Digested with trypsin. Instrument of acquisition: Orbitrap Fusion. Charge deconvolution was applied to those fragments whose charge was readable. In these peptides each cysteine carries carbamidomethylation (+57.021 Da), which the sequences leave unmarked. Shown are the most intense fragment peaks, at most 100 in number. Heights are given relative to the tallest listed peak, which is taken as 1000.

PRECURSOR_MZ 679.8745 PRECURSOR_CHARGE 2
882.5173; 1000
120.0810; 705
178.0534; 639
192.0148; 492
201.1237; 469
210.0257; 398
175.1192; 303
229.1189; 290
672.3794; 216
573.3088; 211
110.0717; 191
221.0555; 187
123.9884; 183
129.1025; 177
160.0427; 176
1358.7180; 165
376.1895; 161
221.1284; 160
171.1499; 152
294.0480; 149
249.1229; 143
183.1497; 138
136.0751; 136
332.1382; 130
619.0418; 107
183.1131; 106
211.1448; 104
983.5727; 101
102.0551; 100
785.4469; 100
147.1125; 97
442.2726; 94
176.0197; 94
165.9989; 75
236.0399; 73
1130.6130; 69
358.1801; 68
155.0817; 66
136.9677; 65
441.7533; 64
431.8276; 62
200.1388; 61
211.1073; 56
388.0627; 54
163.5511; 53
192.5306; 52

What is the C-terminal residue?
The residue is arginine (R).

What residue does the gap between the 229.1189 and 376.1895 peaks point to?
The match is phenylalanine (F): gap 147.0706, residue mass 147.0684.

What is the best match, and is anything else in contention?
EVFTPLVGNQVR
Match confidence: 99%

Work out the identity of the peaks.
882.5173: y8; 120.0810: imm(F); 201.1237: a2; 175.1192: y1; 229.1189: b2; 672.3794: y6; 573.3088: y5; 376.1895: b3; 221.1284: FT-CO internal; 249.1229: FT internal; 183.1497: PL-CO internal; 211.1448: PL internal; 983.5727: y9; 102.0551: a1; 1130.6130: y10; 358.1801: b3-H2O; 441.7533: y8 2+; 211.1073: b2-H2O

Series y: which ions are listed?
y1, y5, y6, y8, y9 and y10.

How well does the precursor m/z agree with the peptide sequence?
Calculation gives m/z 679.8750, hence an error of -0.7 ppm.

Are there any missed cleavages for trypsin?
No missed sites.